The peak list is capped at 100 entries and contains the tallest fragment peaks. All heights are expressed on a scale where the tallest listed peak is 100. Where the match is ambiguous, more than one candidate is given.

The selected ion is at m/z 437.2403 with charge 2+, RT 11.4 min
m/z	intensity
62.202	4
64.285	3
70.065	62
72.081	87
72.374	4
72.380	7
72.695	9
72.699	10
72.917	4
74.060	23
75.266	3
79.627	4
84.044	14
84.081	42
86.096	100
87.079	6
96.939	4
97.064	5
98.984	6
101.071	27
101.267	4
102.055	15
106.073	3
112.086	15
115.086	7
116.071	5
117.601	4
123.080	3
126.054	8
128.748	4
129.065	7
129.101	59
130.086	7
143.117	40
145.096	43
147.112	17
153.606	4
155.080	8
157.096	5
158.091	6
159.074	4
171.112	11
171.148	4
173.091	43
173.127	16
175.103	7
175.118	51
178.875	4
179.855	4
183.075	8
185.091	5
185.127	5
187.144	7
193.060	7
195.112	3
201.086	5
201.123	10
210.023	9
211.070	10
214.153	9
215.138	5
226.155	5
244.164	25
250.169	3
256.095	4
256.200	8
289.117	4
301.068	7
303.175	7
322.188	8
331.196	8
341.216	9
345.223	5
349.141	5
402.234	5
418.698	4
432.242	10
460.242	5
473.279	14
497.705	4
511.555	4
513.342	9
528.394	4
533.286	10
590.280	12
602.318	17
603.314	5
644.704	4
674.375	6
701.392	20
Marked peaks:
immonium V 72.081
a1 74.060
immonium E-H2O 84.044
immonium Q 101.071
immonium E 102.055
immonium R-NH3 112.086
a2 145.096
b2-H2O 155.080
y1-NH3 158.091
b2 173.091
y1 175.118
a3 244.164
y3 345.223
y4 473.279
y5 602.318
y6 701.392
Top candidate: TAVEQAVR
Chance of being right: 98%
Modifications: none
Elemental formula: C36H64N12O13
Mass error: -6.3 ppm
Share of listed intensity explained: 36%
Protein: 3-oxoacyl-[acyl-carrier-protein] reductase FabG (fabG, A0A0K2G7G5)
Organism: Nitrospira moscoviensis
Neutral mass: 872.466 Da

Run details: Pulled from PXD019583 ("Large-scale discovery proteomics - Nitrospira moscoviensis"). The specimen is from Nitrospira moscoviensis. Sample conditions: run type: fraction series; strain: M-1; genome: NZ_CP011801.1; material: cells; medium: NOB mineral salts medium with nitrite; setting: membrane bioreactor, steady state; extract: soluble protein fraction, high pH reversed-phase fractionated; fraction: high pH fraction 1. Protease: trypsin. The spectra were recorded on Q Exactive.